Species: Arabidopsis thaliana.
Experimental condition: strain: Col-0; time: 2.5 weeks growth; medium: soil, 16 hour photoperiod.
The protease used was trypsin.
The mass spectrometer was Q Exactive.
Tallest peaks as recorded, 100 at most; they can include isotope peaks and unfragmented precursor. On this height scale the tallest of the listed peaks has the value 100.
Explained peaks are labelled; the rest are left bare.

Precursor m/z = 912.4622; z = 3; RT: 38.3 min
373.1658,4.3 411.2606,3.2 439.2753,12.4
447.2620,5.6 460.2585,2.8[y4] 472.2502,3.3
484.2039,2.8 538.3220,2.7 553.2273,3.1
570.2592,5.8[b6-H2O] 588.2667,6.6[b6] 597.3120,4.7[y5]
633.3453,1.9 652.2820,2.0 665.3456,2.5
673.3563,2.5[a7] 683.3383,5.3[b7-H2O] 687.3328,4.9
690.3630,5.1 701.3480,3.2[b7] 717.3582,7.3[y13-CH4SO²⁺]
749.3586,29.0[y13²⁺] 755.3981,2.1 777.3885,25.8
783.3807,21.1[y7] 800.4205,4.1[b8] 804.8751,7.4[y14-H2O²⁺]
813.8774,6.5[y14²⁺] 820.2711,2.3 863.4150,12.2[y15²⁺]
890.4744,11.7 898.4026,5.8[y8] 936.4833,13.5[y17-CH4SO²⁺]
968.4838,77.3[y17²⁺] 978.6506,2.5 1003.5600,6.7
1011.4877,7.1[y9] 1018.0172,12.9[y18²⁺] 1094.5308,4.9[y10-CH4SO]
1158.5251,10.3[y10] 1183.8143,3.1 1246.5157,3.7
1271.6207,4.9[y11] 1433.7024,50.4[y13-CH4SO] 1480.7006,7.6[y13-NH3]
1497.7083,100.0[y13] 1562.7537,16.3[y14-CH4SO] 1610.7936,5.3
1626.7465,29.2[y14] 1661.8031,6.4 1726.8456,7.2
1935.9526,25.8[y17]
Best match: ISQDSGLVPIVEPEIM[Oxidation]LDGEHGIDR
ID confidence: 99%
Modified residues: oxidation on M16 | Calculated mass: 2734.3484 Da | Precursor mass error: +6.0 ppm | Peptide ends: one end was not made by the enzyme